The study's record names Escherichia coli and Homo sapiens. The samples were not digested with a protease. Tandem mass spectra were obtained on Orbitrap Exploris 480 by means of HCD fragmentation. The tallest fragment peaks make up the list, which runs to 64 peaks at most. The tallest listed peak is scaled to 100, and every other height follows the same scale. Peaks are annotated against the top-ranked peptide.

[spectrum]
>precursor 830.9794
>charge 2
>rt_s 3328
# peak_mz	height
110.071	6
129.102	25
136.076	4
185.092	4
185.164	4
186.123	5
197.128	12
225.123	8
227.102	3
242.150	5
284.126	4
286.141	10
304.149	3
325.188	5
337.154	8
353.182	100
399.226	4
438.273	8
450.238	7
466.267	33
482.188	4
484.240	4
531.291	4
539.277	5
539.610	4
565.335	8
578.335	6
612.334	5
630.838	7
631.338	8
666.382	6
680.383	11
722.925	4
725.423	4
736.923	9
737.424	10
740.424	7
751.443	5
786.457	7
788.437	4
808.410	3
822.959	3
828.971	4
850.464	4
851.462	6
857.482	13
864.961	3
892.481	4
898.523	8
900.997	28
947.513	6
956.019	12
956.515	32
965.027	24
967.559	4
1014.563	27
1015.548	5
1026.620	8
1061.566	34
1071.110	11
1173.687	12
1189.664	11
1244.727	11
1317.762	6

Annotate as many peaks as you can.
y10 1173.69, b12^2+ 680.38, y11 1244.73, b3-H2O 286.14, b13^2+ isotope 737.42, b13^2+ 736.92, y9 1026.62, b11^2+ isotope 631.34, y8 898.52, b11^2+ 630.84, b14^2+ 786.46, immonium H 110.07, b2-H2O 185.09, b4-H2O 399.23, b8-H2O 892.48, b3 304.15

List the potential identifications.
TTTLAFKFRHGVIVA [0.99]

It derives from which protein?
Proteasome subunit beta type-5 (PSMB5, P28074, Homo sapiens), residues 60 to 74.

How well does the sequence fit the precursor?
Error in ppm: -1.1 (calculated m/z 830.9803).

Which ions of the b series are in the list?
b3, b11, b12, b13 and b14.

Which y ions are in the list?
y8, y9, y10 and y11.